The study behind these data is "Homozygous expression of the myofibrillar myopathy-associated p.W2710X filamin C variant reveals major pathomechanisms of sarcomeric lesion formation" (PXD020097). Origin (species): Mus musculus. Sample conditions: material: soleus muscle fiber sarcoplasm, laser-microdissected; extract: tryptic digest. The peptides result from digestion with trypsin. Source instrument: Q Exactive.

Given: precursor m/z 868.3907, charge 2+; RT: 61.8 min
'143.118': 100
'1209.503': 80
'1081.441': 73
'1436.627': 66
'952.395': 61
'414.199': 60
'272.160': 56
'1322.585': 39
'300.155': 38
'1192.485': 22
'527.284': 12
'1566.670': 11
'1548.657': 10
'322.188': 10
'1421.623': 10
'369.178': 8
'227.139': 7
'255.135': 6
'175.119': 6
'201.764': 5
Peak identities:
- 143.12: a1
- 175.12: y1
- 272.16: a2
- 300.16: b2
- 322.19: y2
- 414.20: b3
- 527.28: b4
- 952.40: y7
- 1081.44: y8
- 1209.50: y9
- 1322.59: y10
- 1436.63: y11
First choice: [Carbamidomethyl]-IENLQEGC[Carbamidomethyl]SYYFR
Confidence: possible, 55%
Other possibilities: IE[Carbamidomethyl]NLQEGC[Carbamidomethyl]SYYFR (unlikely, 15%); other (unlikely, 30%)